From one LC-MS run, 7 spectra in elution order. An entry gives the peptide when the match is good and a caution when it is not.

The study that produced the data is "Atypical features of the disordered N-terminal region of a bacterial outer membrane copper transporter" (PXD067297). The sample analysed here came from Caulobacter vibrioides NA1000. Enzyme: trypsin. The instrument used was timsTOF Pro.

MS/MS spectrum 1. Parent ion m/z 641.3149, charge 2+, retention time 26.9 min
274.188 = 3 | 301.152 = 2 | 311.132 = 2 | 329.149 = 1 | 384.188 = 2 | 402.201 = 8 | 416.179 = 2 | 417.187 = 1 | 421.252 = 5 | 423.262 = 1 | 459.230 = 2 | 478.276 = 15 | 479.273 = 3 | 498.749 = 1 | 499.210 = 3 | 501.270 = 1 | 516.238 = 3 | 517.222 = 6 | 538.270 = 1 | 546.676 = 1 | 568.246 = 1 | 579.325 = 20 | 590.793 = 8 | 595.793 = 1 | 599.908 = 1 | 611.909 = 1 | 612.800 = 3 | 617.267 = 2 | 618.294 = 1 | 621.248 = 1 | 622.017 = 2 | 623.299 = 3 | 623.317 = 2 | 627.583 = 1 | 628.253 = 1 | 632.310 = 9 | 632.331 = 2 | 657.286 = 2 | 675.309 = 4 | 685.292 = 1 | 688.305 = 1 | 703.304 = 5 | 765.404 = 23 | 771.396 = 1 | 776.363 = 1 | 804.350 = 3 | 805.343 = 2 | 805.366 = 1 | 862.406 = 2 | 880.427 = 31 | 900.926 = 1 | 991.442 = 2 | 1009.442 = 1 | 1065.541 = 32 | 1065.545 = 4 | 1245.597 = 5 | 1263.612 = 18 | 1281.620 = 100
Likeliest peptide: TDK[+57.0215]DWTGFVR
Probability correct: 75%
Fragment annotation: 1281.620 is p, 880.427 is y7, 765.404 is y6, 579.325 is y5, 478.276 is y4, 632.310 is p-H2O++, 402.201 is b3, 590.793 is y9++, 517.222 is b4, 421.252 is y3, 703.304 is b5, 675.309 is a5, 1065.545 is y8, 499.210 is b4-H2O, 274.188 is y2, 804.350 is b6, 416.179 is internal-DK[+57.0215]D, 301.152 is internal-DK[+57.0215], 384.188 is b3-H2O, 685.292 is b5-H2O

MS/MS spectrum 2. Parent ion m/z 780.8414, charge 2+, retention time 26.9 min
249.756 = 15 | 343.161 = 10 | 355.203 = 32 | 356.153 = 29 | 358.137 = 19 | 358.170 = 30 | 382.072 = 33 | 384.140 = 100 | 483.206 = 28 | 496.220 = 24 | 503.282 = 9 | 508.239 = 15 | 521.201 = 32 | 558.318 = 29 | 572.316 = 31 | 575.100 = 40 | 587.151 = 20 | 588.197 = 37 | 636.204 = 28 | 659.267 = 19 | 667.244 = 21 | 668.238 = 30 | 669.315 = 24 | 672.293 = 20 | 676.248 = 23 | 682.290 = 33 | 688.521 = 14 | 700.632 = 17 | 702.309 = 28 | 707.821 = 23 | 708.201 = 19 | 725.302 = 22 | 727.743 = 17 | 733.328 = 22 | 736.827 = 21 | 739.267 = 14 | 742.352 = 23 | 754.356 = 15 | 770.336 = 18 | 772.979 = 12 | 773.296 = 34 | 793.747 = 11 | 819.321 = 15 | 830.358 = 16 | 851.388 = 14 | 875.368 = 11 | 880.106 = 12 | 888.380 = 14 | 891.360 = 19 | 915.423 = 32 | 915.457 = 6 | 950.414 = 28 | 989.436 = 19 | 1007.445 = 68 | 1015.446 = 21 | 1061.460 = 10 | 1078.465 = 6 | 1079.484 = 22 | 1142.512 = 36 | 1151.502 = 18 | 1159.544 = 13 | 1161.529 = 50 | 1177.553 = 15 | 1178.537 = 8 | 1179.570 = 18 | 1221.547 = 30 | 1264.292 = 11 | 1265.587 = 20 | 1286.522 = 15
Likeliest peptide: TYNNEANTVAVSDY
Probability correct: 55%
Fragment annotation: 384.140 is y3, 1007.445 is b9, 521.201 is internal-YNNE, 483.206 is y4, 676.248 is b6-NH3, 358.137 is internal-NNE, 891.360 is b8-NH3, 989.436 is b9-H2O, 1177.553 is b11, 754.356 is y7, 851.388 is y8-NH3, 1159.544 is b11-H2O, 1061.460 is b10-NH3, 1078.465 is b10

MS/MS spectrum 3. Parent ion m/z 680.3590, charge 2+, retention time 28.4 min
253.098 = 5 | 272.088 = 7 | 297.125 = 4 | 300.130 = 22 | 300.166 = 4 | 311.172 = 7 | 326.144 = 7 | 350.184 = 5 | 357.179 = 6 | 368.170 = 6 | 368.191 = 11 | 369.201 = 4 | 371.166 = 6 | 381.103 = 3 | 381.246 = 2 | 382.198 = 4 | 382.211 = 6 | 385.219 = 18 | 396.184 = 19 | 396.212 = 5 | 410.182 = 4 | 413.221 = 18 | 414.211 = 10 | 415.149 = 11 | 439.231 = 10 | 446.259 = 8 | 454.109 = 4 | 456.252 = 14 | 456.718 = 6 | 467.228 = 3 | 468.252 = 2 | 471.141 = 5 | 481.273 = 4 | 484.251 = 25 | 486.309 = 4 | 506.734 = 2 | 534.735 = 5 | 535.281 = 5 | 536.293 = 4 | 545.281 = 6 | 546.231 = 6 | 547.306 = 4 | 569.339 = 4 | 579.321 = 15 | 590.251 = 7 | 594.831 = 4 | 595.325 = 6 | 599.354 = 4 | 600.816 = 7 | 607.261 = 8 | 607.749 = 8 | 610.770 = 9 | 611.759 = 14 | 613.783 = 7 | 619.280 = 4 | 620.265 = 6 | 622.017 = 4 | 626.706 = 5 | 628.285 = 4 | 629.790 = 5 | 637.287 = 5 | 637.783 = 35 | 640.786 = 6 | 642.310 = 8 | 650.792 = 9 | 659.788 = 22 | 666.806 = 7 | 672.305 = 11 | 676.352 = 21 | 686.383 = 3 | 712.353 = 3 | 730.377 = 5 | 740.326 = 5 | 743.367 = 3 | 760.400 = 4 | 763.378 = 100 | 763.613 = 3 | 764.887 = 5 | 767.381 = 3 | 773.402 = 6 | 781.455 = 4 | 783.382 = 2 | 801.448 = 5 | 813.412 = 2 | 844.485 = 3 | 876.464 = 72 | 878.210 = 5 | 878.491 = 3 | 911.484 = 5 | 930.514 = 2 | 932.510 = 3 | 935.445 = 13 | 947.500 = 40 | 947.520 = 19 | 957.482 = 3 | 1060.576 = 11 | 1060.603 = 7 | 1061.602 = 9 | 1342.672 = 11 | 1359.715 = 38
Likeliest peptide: GGGQLAISQ[+0.9840]TDLAK
Probability correct: 99%
Fragment annotation: 763.378 is y7, 876.464 is y8, 947.500 is y9, 1359.715 is p, 484.251 is b6, 300.130 is b4, 676.352 is y6, 396.184 is b5-NH3, 413.221 is b5, 385.219 is a5, 579.321 is b7-H2O, 456.252 is a6, 1060.576 is y10, 446.259 is y4, 594.831 is y11++, 547.306 is y5, 382.198 is y7++, 467.228 is b6-NH3, 813.412 is b9

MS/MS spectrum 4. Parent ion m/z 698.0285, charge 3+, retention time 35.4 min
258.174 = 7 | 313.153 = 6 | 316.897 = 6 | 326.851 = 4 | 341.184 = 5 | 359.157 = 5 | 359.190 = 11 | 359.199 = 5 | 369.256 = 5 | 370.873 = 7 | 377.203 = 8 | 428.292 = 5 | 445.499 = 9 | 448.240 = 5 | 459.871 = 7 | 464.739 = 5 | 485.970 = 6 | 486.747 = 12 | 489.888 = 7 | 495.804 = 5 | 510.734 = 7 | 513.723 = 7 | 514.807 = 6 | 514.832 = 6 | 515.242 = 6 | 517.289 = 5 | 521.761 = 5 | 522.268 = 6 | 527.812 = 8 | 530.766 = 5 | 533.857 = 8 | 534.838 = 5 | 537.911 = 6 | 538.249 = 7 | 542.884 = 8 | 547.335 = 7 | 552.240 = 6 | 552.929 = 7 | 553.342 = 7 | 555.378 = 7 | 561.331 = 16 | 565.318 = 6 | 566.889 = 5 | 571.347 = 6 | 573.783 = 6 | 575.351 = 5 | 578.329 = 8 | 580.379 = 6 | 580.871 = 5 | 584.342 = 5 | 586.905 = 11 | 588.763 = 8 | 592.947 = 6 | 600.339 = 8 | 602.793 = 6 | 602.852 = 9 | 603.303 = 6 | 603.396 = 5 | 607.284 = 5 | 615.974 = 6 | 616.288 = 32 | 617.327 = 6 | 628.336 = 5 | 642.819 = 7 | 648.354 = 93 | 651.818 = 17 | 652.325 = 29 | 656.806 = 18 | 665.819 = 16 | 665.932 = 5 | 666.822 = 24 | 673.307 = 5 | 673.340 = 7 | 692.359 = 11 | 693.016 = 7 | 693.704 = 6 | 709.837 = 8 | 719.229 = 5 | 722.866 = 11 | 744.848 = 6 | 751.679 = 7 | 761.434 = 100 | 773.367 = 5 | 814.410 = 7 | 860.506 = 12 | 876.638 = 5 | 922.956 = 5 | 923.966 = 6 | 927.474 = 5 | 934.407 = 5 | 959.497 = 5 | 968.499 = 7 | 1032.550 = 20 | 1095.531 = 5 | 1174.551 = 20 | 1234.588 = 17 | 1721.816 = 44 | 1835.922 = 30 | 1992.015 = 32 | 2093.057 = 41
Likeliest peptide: VGVISRDMNSDGVISLAETK with an M+1 precursor
Probability correct: 99%
Fragment annotation: 761.434 is y7, 648.354 is y6, 616.288 is b12++, 1992.015 is y19, 1835.922 is y17, 1032.550 is y10, 1174.551 is b11, 561.331 is y5, 665.819 is b13++, 486.747 is b9++, 860.506 is y8, 359.190 is y3-H2O, 377.203 is y3, 617.327 is y12++, 522.268 is b10-NH3++ iso1, 607.284 is b12-H2O++, 448.240 is y4, 521.761 is b10-NH3++, 359.157 is internal-SDGV, 369.256 is b4, 959.497 is y18-NH3++

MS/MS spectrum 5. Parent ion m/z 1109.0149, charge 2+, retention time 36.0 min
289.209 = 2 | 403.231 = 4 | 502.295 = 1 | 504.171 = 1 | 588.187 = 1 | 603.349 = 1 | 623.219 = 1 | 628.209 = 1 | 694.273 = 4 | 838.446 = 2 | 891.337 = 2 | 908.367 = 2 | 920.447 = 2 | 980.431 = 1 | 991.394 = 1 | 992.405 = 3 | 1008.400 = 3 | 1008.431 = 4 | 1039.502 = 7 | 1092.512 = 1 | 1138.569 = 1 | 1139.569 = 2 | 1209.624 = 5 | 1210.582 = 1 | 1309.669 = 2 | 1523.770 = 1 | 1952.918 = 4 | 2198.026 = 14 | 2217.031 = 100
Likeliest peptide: TYN[+0.9840]NEANTVAVSDYATVDLR
Probability correct: 45%
Other contenders: TYNN[+0.9840]EANTVAVSDYATVDLR - 40%
The doubt is over which residue is modified.
Fragment annotation (first sequence): 2217.031 is p, 1039.502 is y9, 1209.624 is y11, 403.231 is y3, 694.273 is b6, 1952.918 is y18, 1008.431 is b9, 891.337 is b8-H2O, 502.295 is y4, 980.431 is a9, 1523.770 is y14, 1138.569 is y10, 991.394 is b9-NH3, 603.349 is y5, 623.219 is b5

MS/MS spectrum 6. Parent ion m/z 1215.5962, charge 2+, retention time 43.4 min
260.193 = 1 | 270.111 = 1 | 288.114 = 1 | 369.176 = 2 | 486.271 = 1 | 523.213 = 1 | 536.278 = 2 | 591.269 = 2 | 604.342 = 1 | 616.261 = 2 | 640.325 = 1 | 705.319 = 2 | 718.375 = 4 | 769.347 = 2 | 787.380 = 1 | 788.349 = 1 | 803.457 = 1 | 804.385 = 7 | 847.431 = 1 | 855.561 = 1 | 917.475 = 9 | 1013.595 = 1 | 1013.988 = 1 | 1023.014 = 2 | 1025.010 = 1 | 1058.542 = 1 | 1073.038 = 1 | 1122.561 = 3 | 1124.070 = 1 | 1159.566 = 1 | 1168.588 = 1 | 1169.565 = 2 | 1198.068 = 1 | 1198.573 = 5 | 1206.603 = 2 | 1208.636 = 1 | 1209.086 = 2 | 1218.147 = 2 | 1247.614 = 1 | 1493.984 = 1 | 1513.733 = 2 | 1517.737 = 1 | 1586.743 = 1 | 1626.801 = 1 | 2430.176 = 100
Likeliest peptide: N[+0.9840]ATVGFNVIGTTSSYAQDTNQLK
Probability correct: 85%
Fragment annotation: 2430.176 is p, 917.475 is b9, 804.385 is b8, 718.375 is y6, 1122.561 is y21++, 369.176 is b4-H2O, 591.269 is b6, 1206.603 is p-H2O++, 1513.733 is b15, 705.319 is b7, 288.114 is b3, 260.193 is y2, 1626.801 is y15, 1159.566 is b12-NH3, 270.111 is b3-H2O, 1013.988 is y19-NH3++

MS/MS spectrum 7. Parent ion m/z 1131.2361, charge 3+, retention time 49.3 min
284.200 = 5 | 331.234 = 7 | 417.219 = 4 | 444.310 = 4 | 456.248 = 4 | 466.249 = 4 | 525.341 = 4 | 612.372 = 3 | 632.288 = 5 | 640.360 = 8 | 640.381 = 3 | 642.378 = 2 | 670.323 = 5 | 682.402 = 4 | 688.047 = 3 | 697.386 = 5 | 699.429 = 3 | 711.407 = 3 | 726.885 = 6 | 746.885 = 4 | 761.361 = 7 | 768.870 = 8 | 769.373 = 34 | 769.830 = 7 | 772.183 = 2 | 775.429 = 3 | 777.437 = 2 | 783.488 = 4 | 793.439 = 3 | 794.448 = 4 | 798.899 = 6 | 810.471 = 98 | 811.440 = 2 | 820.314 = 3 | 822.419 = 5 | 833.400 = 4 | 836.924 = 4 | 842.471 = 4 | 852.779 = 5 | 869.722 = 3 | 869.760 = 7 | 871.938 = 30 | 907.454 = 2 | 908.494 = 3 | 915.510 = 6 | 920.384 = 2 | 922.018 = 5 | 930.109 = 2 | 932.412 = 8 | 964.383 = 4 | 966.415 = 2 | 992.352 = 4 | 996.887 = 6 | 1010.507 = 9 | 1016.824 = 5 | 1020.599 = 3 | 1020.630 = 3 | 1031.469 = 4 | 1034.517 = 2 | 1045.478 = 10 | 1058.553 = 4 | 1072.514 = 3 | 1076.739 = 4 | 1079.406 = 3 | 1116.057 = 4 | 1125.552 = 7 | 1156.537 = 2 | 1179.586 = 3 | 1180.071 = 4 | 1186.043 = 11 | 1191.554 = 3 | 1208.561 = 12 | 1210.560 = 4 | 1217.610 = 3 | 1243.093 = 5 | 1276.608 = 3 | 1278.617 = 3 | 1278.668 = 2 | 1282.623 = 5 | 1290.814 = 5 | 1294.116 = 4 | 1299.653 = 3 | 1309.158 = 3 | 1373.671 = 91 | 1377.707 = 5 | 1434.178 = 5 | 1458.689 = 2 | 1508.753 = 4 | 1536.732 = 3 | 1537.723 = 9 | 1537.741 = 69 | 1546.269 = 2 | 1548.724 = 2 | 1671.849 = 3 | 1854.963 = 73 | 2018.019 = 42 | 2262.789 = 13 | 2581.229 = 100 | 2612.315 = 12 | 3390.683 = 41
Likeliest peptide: VALLQDGIPLNDSGNYAIYPNQQMDSELIAK with an M+1 precursor
Probability correct: 60%
Other contenders: VALLQDGIPLNDSGN[+0.9840]YAIYPNQQMDSELIAK - 15%; VALLQDGIPLN[+0.9840]DSGNYAIYPNQQMDSELIAK - 10%
Fragment annotation (first sequence): 2581.229 is y23, 810.471 is b8, 1373.671 is y12, 1854.963 is b18, 1537.741 is y13 iso1, 2018.019 is b19, 3390.683 is p, 769.373 is y13++ iso1, 1186.043 is y21++, 1537.723 is y13 iso1, 640.360 is b6, 768.870 is y13++, 331.234 is y3, 284.200 is b3, 697.386 is b7, 525.341 is b5, 444.310 is y4, 794.448 is b8-NH3 iso1, 1276.608 is y11, 775.429 is y7, 793.439 is b8-NH3, 1536.732 is y13, 1020.599 is b10, 612.372 is a6, 642.378 is y6-H2O, 1034.517 is y9